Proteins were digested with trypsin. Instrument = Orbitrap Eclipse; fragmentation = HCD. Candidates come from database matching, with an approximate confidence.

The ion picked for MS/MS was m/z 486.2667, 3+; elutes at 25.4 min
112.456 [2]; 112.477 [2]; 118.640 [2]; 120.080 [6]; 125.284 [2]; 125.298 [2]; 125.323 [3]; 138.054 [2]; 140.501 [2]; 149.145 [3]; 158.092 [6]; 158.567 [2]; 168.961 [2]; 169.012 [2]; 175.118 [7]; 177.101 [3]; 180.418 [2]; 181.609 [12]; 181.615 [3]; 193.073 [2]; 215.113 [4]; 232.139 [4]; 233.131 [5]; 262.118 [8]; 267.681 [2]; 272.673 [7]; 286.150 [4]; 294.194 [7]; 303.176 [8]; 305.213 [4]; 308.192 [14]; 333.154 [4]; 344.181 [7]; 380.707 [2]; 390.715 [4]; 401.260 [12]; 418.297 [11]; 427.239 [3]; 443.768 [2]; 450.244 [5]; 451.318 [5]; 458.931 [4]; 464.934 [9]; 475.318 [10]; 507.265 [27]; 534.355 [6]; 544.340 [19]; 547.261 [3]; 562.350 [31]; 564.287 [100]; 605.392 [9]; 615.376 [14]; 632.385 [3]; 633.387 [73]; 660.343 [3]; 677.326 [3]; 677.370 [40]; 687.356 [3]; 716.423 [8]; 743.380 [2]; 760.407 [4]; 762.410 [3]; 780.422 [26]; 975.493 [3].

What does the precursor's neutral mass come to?
The value is 1455.778 Da, the product of (m/z − 1.00728) and 3.

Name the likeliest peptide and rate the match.
[+304.2071]-LGSAM[+15.9949]IGGFAGR, 0.99

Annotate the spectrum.
- 564.287: y(6)
- 633.387: b(4)
- 677.370: y(7)
- 562.350: b(3)
- 507.265: y(5)
- 780.422: b(5)
- 544.340: b(3)-H2O
- 615.376: b(4)-H2O
- 418.297: b(1)
- 475.318: b(2)
- 605.392: a(4)
- 464.934: precursor-CH4SO+++
- 716.423: b(5)-CH4SO
- 303.176: y(3)
- 262.118: int GGF
- 175.118: y(1)
- 534.355: a(3)
- 120.080: imm. F
- 158.092: y(1)-NH3
- 450.244: y(4)
- 215.113: y(2)-NH3
- 286.150: y(3)-NH3
- 305.213: whole tag
- 760.407: y(8)-CH4SO
- 333.154: int GGFA
- 232.139: y(2)
- 660.343: y(7)-NH3
- 547.261: y(6)-NH3
- 975.493: y(11)-CH4SO
- 762.410: b(5)-H2O

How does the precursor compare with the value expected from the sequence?
By calculation the m/z is 486.2682, which means an error of -3.2 ppm.

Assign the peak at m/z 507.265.
The signal at m/z 507.265 corresponds to y(5), namely the last 5 residues (GFAGR), charge 1+.